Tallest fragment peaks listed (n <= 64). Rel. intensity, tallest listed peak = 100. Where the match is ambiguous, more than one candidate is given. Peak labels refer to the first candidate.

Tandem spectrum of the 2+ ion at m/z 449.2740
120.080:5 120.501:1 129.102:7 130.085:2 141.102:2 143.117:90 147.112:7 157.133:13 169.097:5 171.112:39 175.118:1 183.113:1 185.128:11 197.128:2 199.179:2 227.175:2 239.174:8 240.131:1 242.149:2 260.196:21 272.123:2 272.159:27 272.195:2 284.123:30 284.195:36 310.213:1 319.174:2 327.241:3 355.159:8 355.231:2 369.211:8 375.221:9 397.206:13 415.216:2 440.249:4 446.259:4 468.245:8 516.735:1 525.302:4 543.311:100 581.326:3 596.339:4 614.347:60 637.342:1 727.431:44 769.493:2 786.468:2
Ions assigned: 147.11 = y1 | 260.20 = y2 | 375.22 = y3 | 446.26 = y4 | 543.31 = y5 | 272.16 = y5^2+ | 614.35 = y6 | 727.43 = y7 | 171.11 = b2 | 284.20 = b3 | 355.23 = b4 | 129.10 = y1-H2O | 130.09 = y1-NH3 | 525.30 = y5-H2O | 596.34 = y6-H2O | 143.12 = a2 | 141.10 = int. AP-CO | 157.13 = int. LA-CO | 169.10 = int. AP | 185.13 = int. LA | 199.18 = int. LL-CO | 227.18 = int. LL | 240.13 = int. APA | 284.12 = int. PAD | 355.16 = int. APAD | 397.21 = int. PADL
Ranked matches:
1) GLLAPADLK: secure
Precursor error: +0.4 ppm; Intensity explained: 90%; Backbone bonds with an ion: 7 of 8; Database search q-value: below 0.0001; Protein: Serine/threonine-protein phosphatase 2A regulatory subunit rsa-1 (rsa-1, O02217); Measured neutral mass: 896.533 Da; Order not shown by the fragments: G1-L2

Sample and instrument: The specimen is from Caenorhabditis elegans. Sample conditions: material: embryos; treatment: heat stress (26 °C); extract: GFP-Trap immunoprecipitation. The digesting enzyme was trypsin. Recorded with HCD fragmentation (instrument: Orbitrap Exploris 480).